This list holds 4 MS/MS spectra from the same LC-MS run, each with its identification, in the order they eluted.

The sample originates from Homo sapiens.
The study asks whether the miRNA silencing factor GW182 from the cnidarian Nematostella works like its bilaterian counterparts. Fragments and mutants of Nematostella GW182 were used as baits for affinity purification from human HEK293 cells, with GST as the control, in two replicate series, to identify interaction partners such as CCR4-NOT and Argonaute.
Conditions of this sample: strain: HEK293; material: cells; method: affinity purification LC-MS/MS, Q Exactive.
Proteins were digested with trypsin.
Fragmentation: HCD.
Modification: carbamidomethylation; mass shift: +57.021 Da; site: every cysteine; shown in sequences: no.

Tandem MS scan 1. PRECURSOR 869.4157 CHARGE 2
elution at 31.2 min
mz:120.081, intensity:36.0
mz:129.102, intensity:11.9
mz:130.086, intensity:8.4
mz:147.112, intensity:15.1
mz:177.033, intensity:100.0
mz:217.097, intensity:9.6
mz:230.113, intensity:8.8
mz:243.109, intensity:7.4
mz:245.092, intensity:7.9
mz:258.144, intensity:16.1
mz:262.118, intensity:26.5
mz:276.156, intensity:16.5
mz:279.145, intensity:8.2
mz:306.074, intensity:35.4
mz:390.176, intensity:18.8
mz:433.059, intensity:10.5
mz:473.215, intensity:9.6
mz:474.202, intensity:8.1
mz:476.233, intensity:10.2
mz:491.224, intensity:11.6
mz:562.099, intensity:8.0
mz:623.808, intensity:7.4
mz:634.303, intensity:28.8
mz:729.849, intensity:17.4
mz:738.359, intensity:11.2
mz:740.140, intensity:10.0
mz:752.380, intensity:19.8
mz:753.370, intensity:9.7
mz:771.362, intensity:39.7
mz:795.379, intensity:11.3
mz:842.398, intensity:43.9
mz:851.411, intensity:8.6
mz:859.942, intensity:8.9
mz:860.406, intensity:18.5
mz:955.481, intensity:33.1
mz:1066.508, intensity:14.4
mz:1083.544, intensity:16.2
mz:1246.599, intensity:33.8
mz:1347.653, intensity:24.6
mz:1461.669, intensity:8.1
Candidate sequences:
  FNQTYQLAHGTAEEK at M+1 (90%)
Intensity explained: 70% | Bonds covered: 12 of 14
Assignments:
120.081,Imm-F
129.102,y1-H2O
130.086,y1-NH3
147.112,y1
230.113,internal QT
243.109,internal NQ
245.092,b2-NH3
258.144,y2-H2O
262.118,b2
276.156,y2
390.176,b3
473.215,b4-H2O
474.202,b4-NH3
476.233,y4
491.224,b4
623.808,y11²⁺
634.303,y6
729.849,y13-NH3²⁺
738.359,y13²⁺
771.362,y7
795.379,y14²⁺
842.398,y8
860.406,precursor-NH3²⁺
955.481,y9
1066.508,y10-NH3
1083.544,y10
1246.599,y11
1347.653,y12
1461.669,b13

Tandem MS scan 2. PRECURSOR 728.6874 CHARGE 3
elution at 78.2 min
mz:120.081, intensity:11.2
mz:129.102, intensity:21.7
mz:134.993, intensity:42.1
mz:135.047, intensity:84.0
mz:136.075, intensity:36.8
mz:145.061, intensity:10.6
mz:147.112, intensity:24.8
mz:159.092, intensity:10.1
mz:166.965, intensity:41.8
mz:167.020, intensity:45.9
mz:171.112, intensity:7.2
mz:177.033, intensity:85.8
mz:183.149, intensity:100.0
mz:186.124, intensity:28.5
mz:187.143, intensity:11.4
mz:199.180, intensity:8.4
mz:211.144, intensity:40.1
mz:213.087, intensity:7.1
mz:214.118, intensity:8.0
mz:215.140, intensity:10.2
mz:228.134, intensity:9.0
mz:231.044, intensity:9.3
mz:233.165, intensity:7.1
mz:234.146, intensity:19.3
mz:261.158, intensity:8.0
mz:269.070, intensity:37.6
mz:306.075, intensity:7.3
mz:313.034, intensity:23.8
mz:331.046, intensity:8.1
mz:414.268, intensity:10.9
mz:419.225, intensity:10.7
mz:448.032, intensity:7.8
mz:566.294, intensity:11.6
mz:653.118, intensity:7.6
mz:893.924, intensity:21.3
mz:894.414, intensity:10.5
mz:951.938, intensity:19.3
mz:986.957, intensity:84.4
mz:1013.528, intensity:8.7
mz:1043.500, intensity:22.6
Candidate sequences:
  PLADTMRPDTLQDYFGQSK at M+1 (90%)
Intensity explained: 41% | Bonds covered: 7 of 18
Assignments:
120.081,Imm-F
129.102,y1-H2O
136.075,Imm-Y
147.112,y1
183.149,a2
211.144,b2
234.146,y2
419.225,y4
566.294,y5
893.924,y15²⁺
986.957,y17²⁺
1043.500,y18²⁺

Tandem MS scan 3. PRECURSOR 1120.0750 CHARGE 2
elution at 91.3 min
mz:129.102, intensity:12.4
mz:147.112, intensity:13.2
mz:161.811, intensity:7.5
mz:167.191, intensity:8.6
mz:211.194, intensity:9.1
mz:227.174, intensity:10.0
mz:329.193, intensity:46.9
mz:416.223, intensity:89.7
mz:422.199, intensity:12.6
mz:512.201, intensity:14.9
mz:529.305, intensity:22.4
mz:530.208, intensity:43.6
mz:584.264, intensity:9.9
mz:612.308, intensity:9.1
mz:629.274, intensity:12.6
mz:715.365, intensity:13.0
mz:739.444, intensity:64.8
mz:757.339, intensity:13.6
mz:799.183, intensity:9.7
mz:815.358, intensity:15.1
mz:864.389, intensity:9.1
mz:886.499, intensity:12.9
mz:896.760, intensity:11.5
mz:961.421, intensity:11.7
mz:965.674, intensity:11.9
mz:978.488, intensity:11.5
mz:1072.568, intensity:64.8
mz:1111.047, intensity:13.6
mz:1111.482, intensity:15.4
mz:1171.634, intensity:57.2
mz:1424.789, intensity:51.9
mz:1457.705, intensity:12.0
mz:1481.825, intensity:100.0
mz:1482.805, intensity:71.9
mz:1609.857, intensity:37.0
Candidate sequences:
  GDVEEVQGPGVVGEFPIISPGR at M+1 (90%)
Intensity explained: 70% | Bonds covered: 11 of 21
Assignments:
227.174,internal II
329.193,y3
416.223,y4
512.201,b5-H2O
529.305,y5
530.208,b5
629.274,b6
739.444,y7
757.339,b7
886.499,y8
1072.568,y10
1111.047,precursor-NH3²⁺
1171.634,y11
1424.789,y14
1481.825,y15
1609.857,y16

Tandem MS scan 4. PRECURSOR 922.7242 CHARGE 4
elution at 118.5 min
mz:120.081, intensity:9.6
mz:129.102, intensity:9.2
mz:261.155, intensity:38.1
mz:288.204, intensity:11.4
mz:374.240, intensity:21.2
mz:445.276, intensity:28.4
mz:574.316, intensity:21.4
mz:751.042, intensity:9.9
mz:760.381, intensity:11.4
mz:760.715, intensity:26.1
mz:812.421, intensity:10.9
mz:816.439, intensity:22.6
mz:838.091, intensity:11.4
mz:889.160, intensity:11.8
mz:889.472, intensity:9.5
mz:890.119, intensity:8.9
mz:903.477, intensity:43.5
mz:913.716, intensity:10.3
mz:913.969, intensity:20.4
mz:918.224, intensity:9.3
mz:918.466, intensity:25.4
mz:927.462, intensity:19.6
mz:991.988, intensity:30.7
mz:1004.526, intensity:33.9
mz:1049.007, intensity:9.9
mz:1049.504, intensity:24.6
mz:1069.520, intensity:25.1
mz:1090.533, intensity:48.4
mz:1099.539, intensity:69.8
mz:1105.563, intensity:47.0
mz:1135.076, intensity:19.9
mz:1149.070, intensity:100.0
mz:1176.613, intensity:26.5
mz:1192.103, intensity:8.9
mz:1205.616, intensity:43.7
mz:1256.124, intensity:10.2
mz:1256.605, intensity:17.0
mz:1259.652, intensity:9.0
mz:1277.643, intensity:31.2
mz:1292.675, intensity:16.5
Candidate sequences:
  RLDQVEQELNELRETEGGTVLTATTSELEAINK at M+1 (90%)
Intensity explained: 76% | Bonds covered: 16 of 32
Assignments:
129.102,y1-H2O
261.155,y2
374.240,y3
445.276,y4
574.316,y5
812.421,b13²⁺
816.439,y7
903.477,y8
918.224,precursor-NH3⁴⁺
918.466,b15-H2O²⁺
927.462,b15²⁺
991.988,b16²⁺
1004.526,y9
1049.007,b18²⁺
1049.504,b18²⁺ 13C
1090.533,b19-H2O²⁺
1099.539,b19²⁺
1105.563,y10
1149.070,b20²⁺
1176.613,y11
1205.616,b21²⁺
1256.124,b22²⁺
1259.652,y12-H2O
1277.643,y12